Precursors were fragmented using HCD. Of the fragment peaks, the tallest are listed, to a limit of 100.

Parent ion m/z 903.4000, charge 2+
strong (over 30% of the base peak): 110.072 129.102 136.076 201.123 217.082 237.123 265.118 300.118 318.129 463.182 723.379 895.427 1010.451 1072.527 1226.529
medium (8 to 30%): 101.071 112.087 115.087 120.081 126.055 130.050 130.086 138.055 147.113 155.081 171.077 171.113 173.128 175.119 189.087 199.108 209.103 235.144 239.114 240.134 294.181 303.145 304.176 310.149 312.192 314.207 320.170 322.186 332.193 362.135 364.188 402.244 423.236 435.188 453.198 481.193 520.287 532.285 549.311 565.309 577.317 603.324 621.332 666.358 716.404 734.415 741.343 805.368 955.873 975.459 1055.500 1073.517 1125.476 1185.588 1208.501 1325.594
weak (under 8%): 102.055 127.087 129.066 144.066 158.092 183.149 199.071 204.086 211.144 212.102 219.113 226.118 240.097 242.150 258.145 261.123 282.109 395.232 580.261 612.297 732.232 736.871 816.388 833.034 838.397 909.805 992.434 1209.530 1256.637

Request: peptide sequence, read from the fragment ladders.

Precursor: m/z 903.4000; charge: 2+; neutral mass: 1804.785 Da.

Start at 19.018 (water plus a proton) and follow the y series from the C-terminus:
y(n) 402.244: +383.226 = an unresolved gap
y(n) 565.309: +163.065 = Y
y(n) 666.358: +101.049 = T
y(n) 723.379: +57.021 = G
y(n) 838.397: +115.018 = D
y(n) 895.427: +57.030 = G
y(n) 1010.451: +115.024 = a mass that would fit D
y(n) 1125.476: +115.025 = D
y(n) 1226.529: +101.053 = T
y(n) 1325.594: +99.065 = V
Intact peptide (MH+) less the final y ion: 480.20 = an unresolved gap

Take a proton (1.007) as the start and read the b series from the N-terminus:
b2 217.082: +216.075 = a gap that may be D + T, or E + S (this step gives no order)
b3 318.129: +101.047 = T
b4 481.193: +163.064 = Y
b5 580.261: +99.068 = V

Result: <gap 216.075>TYVTD<gap 115.024>GDGTY<gap 383.226>, incomplete where a mass is shown.

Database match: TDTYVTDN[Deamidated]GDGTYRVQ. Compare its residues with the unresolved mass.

Gap 216.075 -> TD (216.075)
Gap 115.024 -> N[Deamidated] (115.027)
Gap 383.226 -> RVQ (383.228)
Whole peptide: calculated 1804.775 Da, measured 1804.785.

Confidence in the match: 0.99
Peak identities: 402.244 (y3 +RVQ); 565.309 (y4 +Y); 666.358 (y5 +T); 723.379 (y6 +G); 838.397 (y7 +D); 895.427 (y8 +G); 1010.451 (y9 +N[Deamidated]); 1125.476 (y10 +D); 1226.529 (y11 +T); 1325.594 (y12 +V); 217.082 (b2 +TD); 318.129 (b3 +T); 481.193 (b4 +Y); 580.261 (b5 +V); 129.066 (y1-H2O); 130.050 (y1-NH3); 992.434 (y9-H2O); 199.071 (b2-H2O); 300.118 (b3-H2O); 463.182 (b4-H2O); 189.087 (a2); 453.198 (a4); 173.128 (VT-CO internal); 201.123 (VT internal); 237.123 (TY-CO internal); 265.118 (TY internal); 320.170 (YR internal); 364.188 (TYV internal); 520.287 (TYRV internal); 101.071 (imm. Q); 112.087 (imm. R-NH3); 136.076 (imm. Y)
Probably mixed in: TPLTHALPGLSEQEGQK, 2+, precursor 903.47. Ions: 147.113 (y1); 199.108 (b2); 312.192 (b3); 332.193 (y3); 621.332 (b6); 734.415 (b7); 805.368 (y7); 1072.527 (y10)